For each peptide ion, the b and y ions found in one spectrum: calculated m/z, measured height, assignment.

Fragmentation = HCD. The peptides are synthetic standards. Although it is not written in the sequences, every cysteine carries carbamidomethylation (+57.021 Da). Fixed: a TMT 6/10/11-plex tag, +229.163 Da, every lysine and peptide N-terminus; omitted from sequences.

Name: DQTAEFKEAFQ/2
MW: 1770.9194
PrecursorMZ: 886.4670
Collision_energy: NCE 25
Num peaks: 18
147.076 3 y1
294.145 3 y2
345.197 26 b1
473.256 9 b2
574.303 8 b3
639.858 16 b7++
645.341 7 b4
704.380 40 b8++
739.898 56 b9++
774.383 13 b5
813.432 100 b10++
851.482 6 y5
921.452 4 b6
998.551 7 y6
1127.593 3 y7
1198.631 3 y8
1299.678 2 y9
1427.737 3 y10

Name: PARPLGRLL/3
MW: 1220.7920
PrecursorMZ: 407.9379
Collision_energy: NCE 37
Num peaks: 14
132.102 21 y1
245.186 12 y2
277.684 61 b3++
326.211 3 b4++
334.726 8 y6++
382.753 9 b5++
398.260 65 b2
411.263 16 b6++
448.295 6 y8++
458.309 61 y4
571.393 38 y5
651.414 4 b4
668.445 100 y6
821.519 2 b6

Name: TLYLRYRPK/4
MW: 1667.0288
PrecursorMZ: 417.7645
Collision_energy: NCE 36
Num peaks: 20
237.168 12 y2++
315.218 4 y3++
331.218 66 b1
354.564 4 y6+++
376.276 39 y1
396.750 29 y4++
399.243 10 b7+++
408.919 2 y7+++
431.594 2 b8+++
438.779 15 b5++
444.302 100 b2
446.613 8 y8+++
473.328 54 y2
520.311 5 b6++
531.343 4 y6++
607.365 47 b3
612.874 3 y7++
646.887 3 b8++
669.416 7 y8++
720.449 5 b4

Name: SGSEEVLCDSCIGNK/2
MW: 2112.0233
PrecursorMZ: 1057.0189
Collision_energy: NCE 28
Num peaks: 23
317.202 15 b1
374.224 10 b2
376.276 21 y1
461.256 9 b3
490.319 13 y2
547.340 52 y3
590.298 21 b4
660.424 18 y4
719.341 45 b5
818.409 58 b6
820.455 10 y5
907.487 100 y6
931.493 34 b7
1022.514 24 y7
1091.524 15 b8
1182.544 43 y8
1206.551 82 b9
1293.583 8 b10
1295.629 37 y9
1394.697 15 y10
1453.614 15 b11
1523.740 17 y11
1566.698 14 b12

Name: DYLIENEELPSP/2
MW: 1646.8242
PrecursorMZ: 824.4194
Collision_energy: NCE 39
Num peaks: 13
116.071 46 y1
203.103 40 y2
300.155 56 y3
345.197 25 b1
413.239 4 y4
508.260 47 b2
621.345 100 b3
734.429 82 b4
863.471 57 b5
977.514 28 b6
1106.557 37 b7
1235.599 49 b8
1348.683 8 b9

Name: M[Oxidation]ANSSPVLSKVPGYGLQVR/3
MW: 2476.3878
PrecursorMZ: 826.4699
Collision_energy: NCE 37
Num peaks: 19
175.119 36 y1
377.206 4 b1
572.352 8 y5
673.411 4 y10++
716.927 16 y11++
735.415 4 y6
745.426 20 b10++
773.469 12 y12++
792.436 8 y7
794.960 16 b11++
871.530 24 y14++
889.489 100 y8
915.046 8 y15++
932.471 4 b7
958.562 8 y16++
988.557 16 y9
1015.583 8 y17++
1051.102 16 y18++
1432.847 4 y11

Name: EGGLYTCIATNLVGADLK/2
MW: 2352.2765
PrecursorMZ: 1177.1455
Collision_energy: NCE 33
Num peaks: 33
359.213 21 b1
376.276 45 y1
416.234 6 b2
473.256 14 b3
489.360 100 y2
586.340 32 b4
604.387 23 y3
675.424 10 y4
732.445 62 y5
749.403 33 b5
831.514 26 y6
850.451 20 b6
944.598 12 y7
998.043 1 y17++
1010.481 23 b7
1058.641 15 y8
1123.566 24 b8
1159.688 17 y9
1194.603 18 b9
1230.725 22 y10
1295.650 8 b10
1343.810 5 y11
1409.693 8 b11
1503.840 5 y12
1522.777 10 b12
1604.888 7 y13
1621.846 8 b13
1678.867 2 b14
1749.904 2 b15
1767.951 3 y14
1864.931 5 b16
1978.015 2 b17
1995.078 2 y17